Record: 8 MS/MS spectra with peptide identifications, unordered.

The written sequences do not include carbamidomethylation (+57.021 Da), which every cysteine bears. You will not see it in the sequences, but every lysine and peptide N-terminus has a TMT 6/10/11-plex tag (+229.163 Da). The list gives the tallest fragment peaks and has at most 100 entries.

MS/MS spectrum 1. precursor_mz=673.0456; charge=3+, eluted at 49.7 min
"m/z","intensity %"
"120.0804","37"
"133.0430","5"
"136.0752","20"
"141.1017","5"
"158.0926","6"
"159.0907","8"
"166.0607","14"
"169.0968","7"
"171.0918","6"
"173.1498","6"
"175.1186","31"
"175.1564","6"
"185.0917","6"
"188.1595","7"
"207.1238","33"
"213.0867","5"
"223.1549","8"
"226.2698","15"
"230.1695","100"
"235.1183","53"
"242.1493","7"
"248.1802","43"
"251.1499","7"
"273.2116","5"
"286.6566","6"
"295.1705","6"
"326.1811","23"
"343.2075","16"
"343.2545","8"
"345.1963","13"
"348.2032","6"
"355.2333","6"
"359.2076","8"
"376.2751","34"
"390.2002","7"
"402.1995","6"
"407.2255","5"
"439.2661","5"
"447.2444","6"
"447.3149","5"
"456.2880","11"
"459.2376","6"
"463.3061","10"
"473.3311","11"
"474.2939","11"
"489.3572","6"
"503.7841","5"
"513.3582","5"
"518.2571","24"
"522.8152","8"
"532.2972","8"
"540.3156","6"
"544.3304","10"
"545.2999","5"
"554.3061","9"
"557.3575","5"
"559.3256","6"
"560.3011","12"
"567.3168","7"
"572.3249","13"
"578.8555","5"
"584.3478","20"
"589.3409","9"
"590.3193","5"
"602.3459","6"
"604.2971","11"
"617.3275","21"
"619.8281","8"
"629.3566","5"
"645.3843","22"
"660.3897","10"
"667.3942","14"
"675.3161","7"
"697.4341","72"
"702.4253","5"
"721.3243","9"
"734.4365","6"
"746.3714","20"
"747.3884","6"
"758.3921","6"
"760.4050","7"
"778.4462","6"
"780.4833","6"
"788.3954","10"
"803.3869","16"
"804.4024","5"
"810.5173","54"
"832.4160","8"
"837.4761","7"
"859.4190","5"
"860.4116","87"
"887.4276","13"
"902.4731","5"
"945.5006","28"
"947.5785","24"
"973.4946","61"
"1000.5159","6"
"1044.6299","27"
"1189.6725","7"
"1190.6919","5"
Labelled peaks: 175.12 y1 +R, 343.21 y3 +PA, 456.29 y4 +L, 584.35 y5 +Q, 697.43 y6 +L, 810.52 y7 +I, 947.58 y8 +H, 474.29 y8²⁺, 1044.63 y9 +P, 522.82 y9²⁺, 390.20 b1 +C, 518.26 b2 +Q, 617.33 b3 +V, 746.37 b4 +E, 803.39 b5 +G, 860.41 b6 +G, 973.49 b7 +L, 158.09 y1-NH3, 326.18 y3-NH3, 439.27 y4-NH3, 567.32 y5-NH3, 832.42 a6, 945.50 a7, 348.20 int(LPH), 355.23 int(ILQ), 589.34 int(PHILQ), 702.43 int(PHILQL), 133.04 imm C(cam), 230.17 tag ion
Matches: {"CQVEGGLPHILQLPAR": "99%"}
Backbone bonds with an ion: 14 of 15
Organism: Homo sapiens
Precursor neutral mass: 2016.115 Da

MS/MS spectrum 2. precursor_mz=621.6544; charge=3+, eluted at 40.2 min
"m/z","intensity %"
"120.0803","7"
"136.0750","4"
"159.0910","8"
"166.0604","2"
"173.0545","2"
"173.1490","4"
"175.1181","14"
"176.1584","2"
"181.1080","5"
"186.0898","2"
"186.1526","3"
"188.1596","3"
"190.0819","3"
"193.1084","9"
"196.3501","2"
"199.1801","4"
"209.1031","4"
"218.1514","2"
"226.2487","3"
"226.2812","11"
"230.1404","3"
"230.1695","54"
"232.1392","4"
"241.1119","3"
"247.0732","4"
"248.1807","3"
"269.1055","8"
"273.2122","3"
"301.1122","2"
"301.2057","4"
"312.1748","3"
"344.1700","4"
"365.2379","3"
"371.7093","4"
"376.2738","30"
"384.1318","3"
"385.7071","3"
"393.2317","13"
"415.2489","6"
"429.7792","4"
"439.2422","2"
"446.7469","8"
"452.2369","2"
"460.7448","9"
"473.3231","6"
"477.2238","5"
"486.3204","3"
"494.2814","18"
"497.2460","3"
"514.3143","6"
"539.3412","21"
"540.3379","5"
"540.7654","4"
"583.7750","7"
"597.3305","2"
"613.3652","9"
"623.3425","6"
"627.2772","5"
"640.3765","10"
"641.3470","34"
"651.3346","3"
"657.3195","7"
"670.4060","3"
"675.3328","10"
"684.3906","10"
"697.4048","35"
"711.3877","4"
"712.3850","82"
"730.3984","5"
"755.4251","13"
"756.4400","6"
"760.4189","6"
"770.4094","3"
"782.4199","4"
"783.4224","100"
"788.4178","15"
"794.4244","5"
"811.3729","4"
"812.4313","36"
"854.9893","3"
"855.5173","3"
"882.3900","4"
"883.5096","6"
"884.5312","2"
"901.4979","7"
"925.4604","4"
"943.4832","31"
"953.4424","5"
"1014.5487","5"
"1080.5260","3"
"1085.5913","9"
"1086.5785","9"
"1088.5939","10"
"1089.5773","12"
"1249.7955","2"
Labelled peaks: 376.27 y1 +K, 539.34 y2 +Y, 640.38 y3 +T, 697.40 y4 +G, 812.43 y5 +D, 943.48 y6 +M, 1080.53 y7 +H, 540.77 y7²⁺, 393.23 b1 +Y, 494.28 b2 +T, 641.35 b3 +F, 712.39 b4 +A, 783.42 b5 +A, 460.74 b6²⁺ +H, 583.78 b8²⁺ +MD, 794.42 y5-H2O, 925.46 y6-H2O, 623.34 b3-H2O, 365.24 a1, 684.39 a4, 755.43 a5, 173.05 int(DG), 181.11 int(AH-CO), 209.10 int(AH), 241.11 int(HM-CO), 247.07 int(MD), 269.11 int(HM), 384.13 int(HMD), 120.08 imm F, 136.08 imm Y, 230.17 tag ion
Matches: {"YTFAAHMDGTYK": "99%"}
Backbone bonds with an ion: 11 of 11
Organism: Homo sapiens
Precursor neutral mass: 1861.941 Da

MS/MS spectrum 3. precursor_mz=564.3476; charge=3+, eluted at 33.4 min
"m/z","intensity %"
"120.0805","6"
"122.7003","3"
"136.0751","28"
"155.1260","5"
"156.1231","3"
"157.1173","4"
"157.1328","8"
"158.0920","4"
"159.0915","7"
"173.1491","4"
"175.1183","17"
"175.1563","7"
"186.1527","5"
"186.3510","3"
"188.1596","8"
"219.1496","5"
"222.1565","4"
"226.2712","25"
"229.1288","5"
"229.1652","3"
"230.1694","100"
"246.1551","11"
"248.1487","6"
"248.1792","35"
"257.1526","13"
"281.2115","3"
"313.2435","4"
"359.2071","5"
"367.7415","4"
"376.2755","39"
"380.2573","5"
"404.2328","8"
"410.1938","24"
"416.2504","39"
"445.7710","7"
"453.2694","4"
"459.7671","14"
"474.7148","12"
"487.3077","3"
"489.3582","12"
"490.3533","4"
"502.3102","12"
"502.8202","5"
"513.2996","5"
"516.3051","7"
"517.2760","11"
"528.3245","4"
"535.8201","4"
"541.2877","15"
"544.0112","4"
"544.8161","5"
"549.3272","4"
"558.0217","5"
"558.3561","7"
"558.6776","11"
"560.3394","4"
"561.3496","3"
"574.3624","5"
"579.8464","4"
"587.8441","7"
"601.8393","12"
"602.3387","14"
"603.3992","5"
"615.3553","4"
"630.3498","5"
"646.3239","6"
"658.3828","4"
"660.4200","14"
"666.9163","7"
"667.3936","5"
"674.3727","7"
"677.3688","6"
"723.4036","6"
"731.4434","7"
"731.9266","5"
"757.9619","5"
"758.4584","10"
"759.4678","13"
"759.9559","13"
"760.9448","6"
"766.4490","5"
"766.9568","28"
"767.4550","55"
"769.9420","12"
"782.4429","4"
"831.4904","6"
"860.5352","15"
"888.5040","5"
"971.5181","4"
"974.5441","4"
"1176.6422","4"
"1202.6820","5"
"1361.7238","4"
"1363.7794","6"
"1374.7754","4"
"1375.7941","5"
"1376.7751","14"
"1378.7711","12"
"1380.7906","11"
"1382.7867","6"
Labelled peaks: 376.28 y1 +K, 489.36 y2 +L, 603.40 y3 +N, 660.42 y4 +G, 860.54 y6 +SL, 666.92 y8²⁺ +KD, 359.21 b1 +E, 831.49 b3 +KD, 416.25 b3²⁺, 459.77 b4²⁺ +S, 516.31 b5²⁺ +L, 544.82 b6²⁺ +G, 1202.68 b7 +N, 601.84 b7²⁺, 658.38 b8²⁺ +L, 535.82 b6-H2O²⁺, 558.68 prec-NH3³⁺, 230.17 tag ion, 602.34 b7²⁺ M+1
Matches: {"EKDSLGNLK": "99%"}
Backbone bonds with an ion: 7 of 8
Organism: Homo sapiens
Precursor neutral mass: 1690.021 Da

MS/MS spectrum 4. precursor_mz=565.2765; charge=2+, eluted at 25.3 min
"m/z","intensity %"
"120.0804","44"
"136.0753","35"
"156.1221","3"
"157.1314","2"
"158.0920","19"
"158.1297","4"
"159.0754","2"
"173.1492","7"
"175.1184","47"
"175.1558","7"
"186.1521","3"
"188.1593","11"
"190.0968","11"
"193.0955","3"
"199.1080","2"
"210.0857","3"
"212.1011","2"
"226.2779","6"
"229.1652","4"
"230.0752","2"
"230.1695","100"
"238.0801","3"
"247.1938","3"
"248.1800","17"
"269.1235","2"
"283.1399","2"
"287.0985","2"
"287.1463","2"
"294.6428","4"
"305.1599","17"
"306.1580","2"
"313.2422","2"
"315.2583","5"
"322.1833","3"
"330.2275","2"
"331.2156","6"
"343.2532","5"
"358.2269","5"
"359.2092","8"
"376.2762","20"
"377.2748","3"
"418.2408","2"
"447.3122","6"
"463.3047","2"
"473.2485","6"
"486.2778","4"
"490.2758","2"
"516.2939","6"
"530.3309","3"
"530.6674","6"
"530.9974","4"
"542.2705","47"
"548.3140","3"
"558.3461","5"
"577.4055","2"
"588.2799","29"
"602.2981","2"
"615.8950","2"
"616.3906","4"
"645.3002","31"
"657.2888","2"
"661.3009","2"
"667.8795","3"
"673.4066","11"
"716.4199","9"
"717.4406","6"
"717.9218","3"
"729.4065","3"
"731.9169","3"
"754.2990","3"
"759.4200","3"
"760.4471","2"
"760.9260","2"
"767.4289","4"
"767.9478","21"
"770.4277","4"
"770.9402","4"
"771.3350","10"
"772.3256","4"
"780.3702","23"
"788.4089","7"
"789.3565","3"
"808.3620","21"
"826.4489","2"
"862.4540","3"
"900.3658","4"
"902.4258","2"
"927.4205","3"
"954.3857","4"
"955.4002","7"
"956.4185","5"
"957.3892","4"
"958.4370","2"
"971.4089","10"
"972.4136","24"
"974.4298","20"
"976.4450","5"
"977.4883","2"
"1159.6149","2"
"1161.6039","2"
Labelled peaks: 175.12 y1 +R, 322.18 y2 +F, 542.27 y4 +GY, 657.29 y5 +D, 771.34 y6 +N, 359.21 b1 +E, 473.25 b2 +N, 588.28 b3 +D, 645.30 b4 +G, 808.36 b5 +Y, 158.09 y1-NH3, 305.16 y2-NH3, 754.30 y6-NH3, 331.22 a1, 780.37 a5, 287.10 int(NDG), 120.08 imm F, 136.08 imm Y, 230.17 tag ion
Matches: {"ENDGYFR": "99%"}
Backbone bonds with an ion: 6 of 6
Organism: Homo sapiens
Precursor neutral mass: 1128.538 Da

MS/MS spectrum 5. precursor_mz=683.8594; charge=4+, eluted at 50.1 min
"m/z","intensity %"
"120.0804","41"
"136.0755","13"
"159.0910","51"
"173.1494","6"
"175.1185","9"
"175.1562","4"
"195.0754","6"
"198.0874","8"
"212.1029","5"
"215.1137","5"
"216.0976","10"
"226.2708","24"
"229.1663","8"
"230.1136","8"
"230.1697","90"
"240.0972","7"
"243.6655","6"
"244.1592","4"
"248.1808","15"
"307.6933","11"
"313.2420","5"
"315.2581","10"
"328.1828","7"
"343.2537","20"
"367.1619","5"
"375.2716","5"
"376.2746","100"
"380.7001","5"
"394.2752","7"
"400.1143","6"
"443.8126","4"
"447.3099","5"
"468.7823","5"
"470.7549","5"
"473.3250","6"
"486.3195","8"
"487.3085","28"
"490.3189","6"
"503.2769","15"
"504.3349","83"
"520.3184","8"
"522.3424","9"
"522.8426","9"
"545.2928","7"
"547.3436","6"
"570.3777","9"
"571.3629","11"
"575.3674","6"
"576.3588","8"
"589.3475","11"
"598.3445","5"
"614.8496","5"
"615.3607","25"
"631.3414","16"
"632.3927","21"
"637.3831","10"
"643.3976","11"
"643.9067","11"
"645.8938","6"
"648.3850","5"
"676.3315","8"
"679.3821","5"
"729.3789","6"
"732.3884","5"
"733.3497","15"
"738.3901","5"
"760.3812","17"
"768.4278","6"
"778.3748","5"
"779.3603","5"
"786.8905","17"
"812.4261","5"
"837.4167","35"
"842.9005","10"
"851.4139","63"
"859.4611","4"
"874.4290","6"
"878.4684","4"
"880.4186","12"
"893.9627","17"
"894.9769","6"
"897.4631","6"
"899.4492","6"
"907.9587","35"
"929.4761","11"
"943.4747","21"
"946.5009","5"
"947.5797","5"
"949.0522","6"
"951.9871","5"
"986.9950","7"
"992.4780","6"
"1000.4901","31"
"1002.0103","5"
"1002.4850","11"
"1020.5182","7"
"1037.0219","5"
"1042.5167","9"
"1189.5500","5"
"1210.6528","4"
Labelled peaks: 376.27 y1 +K, 504.33 y2 +Q, 632.39 y3 +Q, 343.25 b1 +L, 631.34 b3 +CQ, 760.38 b4 +E, 874.43 b5 +N, 1002.49 b6 +Q, 729.38 b9²⁺ +WLR, 786.89 b10²⁺ +D, 851.41 b11²⁺ +E, 907.96 b12²⁺ +L, 943.47 b13²⁺ +A, 1000.49 b14²⁺ +N, 486.32 y2-H2O, 487.31 y2-NH3, 244.16 y2-NH3²⁺, 615.36 y3-NH3, 778.37 b10-NH3²⁺, 842.90 b11-NH3²⁺, 899.45 b12-NH3²⁺, 1042.52 b15-NH3²⁺, 315.26 a1, 732.39 a4, 198.09 int(NT-H2O), 212.10 int(TQ-H2O), 216.10 int(NT), 230.11 int(TQ), 159.09 imm W, 230.17 tag ion
Matches: {"LCQENQWLRDELANTQQK": "99%"}
Backbone bonds with an ion: 14 of 17
Organism: Homo sapiens
Precursor neutral mass: 2731.408 Da

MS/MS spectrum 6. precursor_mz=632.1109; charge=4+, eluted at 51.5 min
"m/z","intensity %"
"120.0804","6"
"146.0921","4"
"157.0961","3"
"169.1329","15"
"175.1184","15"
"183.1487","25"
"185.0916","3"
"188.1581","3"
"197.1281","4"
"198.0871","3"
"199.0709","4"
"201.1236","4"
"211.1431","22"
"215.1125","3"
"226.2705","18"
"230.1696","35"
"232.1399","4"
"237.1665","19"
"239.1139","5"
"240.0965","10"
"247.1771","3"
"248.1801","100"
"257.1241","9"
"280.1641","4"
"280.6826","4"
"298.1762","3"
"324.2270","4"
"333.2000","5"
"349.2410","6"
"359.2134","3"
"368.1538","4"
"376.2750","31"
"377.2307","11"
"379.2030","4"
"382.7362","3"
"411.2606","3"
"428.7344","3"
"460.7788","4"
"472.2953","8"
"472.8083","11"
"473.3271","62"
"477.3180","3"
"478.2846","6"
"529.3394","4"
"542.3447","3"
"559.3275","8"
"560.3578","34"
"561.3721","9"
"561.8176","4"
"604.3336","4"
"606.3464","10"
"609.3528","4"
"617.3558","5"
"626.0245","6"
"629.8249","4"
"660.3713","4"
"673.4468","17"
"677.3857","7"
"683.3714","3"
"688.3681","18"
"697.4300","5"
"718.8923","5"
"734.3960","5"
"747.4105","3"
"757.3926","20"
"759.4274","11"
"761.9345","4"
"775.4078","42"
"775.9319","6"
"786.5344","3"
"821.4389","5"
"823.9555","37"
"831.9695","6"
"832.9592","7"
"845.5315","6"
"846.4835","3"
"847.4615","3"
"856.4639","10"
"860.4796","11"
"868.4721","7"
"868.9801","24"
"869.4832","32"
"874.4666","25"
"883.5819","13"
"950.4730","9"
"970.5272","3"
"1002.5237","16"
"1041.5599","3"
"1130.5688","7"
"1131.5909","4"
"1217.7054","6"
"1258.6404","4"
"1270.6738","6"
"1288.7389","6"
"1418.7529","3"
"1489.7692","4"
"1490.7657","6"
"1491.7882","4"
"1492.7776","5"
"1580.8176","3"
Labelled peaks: 376.28 y1 +K, 473.33 y2 +P, 237.17 y2²⁺, 560.36 y3 +S, 280.68 y3²⁺, 673.45 y4 +I, 786.53 y5 +L, 883.58 y6 +P, 359.21 b1 +E, 472.30 b2 +L, 559.33 b3 +S, 688.37 b4 +E, 775.41 b5 +S, 874.47 b6 +V, 1002.52 b7 +Q, 1130.57 b8 +Q, 1258.64 b9 +Q, 542.34 y3-H2O, 757.39 b5-H2O, 856.46 b6-H2O, 660.37 a4, 747.41 a5, 280.16 int(TPV-H2O), 298.18 int(TPV), 324.23 int(PLI), 411.26 int(PLIS), 230.17 tag ion
Matches: {"ELSESVQQQSTPVPLISPK": "99%"}
Backbone bonds with an ion: 15 of 18
Organism: Homo sapiens
Precursor neutral mass: 2524.414 Da

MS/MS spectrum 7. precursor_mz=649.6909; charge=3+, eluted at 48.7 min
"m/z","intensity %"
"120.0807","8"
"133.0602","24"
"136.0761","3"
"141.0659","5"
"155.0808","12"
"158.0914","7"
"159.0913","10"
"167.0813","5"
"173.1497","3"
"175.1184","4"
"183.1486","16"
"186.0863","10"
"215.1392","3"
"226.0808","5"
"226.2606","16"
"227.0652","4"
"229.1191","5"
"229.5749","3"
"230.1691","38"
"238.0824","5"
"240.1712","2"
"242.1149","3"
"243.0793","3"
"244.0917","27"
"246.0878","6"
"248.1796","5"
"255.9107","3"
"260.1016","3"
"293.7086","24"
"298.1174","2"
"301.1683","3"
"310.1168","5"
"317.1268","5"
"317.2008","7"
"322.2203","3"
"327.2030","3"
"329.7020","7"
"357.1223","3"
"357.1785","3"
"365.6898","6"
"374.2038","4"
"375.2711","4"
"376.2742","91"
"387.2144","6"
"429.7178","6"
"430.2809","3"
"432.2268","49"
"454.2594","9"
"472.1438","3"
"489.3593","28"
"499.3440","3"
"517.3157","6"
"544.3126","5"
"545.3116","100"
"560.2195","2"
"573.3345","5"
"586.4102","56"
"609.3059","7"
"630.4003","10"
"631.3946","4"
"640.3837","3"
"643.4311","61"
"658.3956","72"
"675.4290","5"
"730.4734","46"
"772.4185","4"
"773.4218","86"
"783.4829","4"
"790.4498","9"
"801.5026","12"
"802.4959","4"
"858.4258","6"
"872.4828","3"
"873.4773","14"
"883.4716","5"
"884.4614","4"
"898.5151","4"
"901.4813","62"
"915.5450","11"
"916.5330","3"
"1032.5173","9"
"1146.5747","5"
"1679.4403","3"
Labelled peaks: 376.27 y1 +K, 489.36 y2 +I, 586.41 y3 +P, 293.71 y3²⁺, 643.43 y4 +G, 322.22 y4²⁺, 801.50 y6 +AS, 915.55 y7 +N, 317.20 b1 +S, 432.23 b2 +D, 545.31 b3 +L, 658.40 b4 +I, 773.42 b5 +D, 901.48 b6 +Q, 1032.52 b7 +M, 1146.57 b8 +N, 783.48 y6-H2O, 898.52 y7-NH3, 640.38 b4-H2O, 883.47 b6-H2O, 884.46 b6-NH3, 517.32 a3, 630.40 a4, 155.08 int(GP), 158.09 int(NA-CO), 186.09 int(NA), 229.12 int(DL), 242.11 int(SGP), 244.09 int(DQ), 246.09 int(MN), 317.13 int(MNA), 357.18 int(IDQ), 230.17 tag ion
Matches: {"SDLIDQMNASGPIK": "99%"}
Backbone bonds with an ion: 12 of 13
Organism: Homo sapiens
Precursor neutral mass: 1946.051 Da

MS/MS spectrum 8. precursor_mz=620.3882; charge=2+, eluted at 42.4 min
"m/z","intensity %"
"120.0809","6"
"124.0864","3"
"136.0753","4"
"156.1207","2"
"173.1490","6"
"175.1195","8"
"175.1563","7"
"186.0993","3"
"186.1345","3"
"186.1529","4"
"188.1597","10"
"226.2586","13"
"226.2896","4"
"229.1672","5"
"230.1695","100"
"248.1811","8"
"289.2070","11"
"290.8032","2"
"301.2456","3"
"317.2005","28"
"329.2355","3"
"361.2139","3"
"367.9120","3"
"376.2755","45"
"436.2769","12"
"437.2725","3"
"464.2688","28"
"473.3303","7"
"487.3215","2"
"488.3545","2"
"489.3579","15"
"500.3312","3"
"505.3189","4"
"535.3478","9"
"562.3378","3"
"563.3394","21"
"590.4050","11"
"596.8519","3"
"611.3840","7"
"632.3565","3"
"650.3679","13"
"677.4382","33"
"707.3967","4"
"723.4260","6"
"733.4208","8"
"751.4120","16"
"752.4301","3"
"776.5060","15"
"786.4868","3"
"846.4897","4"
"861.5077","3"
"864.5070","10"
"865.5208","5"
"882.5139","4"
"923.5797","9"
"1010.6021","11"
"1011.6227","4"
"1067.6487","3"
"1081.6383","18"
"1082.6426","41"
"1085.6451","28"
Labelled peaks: 376.28 y1 +K, 489.36 y2 +L, 590.41 y3 +T, 677.44 y4 +S, 776.51 y5 +V, 923.58 y6 +F, 317.20 b1 +S, 464.27 b2 +F, 563.34 b3 +V, 650.37 b4 +S, 751.41 b5 +T, 864.51 b6 +L, 632.36 b4-H2O, 846.49 b6-H2O, 289.21 a1, 436.28 a2, 535.35 a3, 723.43 a5, 611.38 prec-H2O²⁺, 120.08 imm F, 230.17 tag ion
Matches: {"SFVSTLK": "99%"}
Backbone bonds with an ion: 6 of 6
Organism: Homo sapiens
Precursor neutral mass: 1238.762 Da

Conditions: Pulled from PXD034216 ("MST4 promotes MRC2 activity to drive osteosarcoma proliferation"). The material is from Homo sapiens. Recorded for this sample: strain: SaOS-2; material: osteosarcoma cells; tmt mix: MST4 overexpression and empty vector control, three replicates each. Enzyme used for proteolysis: trypsin. Fragmentation was carried out by HCD, with Orbitrap Fusion as the instrument.